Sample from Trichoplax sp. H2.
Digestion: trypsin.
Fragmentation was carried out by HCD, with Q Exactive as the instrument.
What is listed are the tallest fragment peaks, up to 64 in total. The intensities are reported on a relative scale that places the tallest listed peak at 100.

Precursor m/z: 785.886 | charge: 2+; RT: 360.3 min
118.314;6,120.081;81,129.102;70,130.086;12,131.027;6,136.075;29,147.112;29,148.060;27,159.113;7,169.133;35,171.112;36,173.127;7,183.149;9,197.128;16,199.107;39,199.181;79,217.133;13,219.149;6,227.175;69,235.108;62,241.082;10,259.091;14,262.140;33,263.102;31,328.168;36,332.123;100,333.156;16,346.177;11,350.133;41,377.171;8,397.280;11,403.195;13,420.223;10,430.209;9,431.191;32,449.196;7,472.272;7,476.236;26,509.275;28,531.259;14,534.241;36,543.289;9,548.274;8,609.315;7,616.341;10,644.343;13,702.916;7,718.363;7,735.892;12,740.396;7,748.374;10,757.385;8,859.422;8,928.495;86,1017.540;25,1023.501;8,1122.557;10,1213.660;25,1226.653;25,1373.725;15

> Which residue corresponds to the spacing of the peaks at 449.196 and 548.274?
A residue mass of 99.068, that of valine (V), matches the observed gap of 99.078.

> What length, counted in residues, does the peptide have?
Peptide length = 13 residues.

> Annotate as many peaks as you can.
F immonium (120.081); y(1) (148.060); a(2) (235.108); y(2)-18 (259.091); b(2) (263.102); b(3)-18 (332.123); b(3) (350.133); y(7)-17^2 (430.209); b(4)-18 (431.191); b(4) (449.196); y(4) (534.241); b(5) (548.274); y(6) (748.374); y(8) (1023.501); y(9) (1122.557)

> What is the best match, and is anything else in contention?
#1 DFSVVFQTLKEEE (prob. 99%)
Another precursor seems to contribute: TPFGQLPILEVDDK [z=2] - y(1) (147.112); b(2) (199.107); y(2) (262.140); b(3) (346.177); b(4) (403.195); y(4) (476.236); b(5) (531.259); b(6) (644.343); y(6) (718.363); y(8) (928.495); y(12) (1373.725)